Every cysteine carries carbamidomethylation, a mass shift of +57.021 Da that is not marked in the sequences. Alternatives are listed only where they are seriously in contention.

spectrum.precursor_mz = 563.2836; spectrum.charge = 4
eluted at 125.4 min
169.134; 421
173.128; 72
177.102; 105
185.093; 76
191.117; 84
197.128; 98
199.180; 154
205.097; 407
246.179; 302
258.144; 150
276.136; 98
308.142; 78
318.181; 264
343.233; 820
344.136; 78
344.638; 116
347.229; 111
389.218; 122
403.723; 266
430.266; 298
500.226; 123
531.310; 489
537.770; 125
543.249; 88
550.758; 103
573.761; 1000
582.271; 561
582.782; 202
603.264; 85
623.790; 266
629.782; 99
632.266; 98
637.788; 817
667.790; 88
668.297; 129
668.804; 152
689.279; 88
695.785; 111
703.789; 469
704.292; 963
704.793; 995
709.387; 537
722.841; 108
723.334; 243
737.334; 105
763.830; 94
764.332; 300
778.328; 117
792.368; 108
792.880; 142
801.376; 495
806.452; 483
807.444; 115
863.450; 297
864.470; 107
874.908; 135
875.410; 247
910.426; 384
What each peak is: 177.10 -> a2; 205.10 -> b2; 246.18 -> y2; 276.14 -> internal AFG; 318.18 -> b3; 347.23 -> y3; 389.22 -> internal IAFG; 403.72 -> y7^2; 709.39 -> y6; 792.37 -> y15-H2O^2; 801.38 -> y15^2; 874.91 -> y16^2; 875.41 -> y16^2 M+1; 910.43 -> y17^2
Best match: FGLIAFGSSLDQIGPFSQTVK with a calcium ion in place of two protons (+37.947 Da); the site is not settled
Certainty: 90%
Runners-up: none in contention
Species: Streptococcus mutans

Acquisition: Organism(s): Streptococcus mutans serotype C. Sample conditions: material: cytoplasmic membrane; medium: Terleckyj defined medium; genotype: sfp deletion. Peptides were produced with trypsin as the protease. Acquired on Q Exactive HF.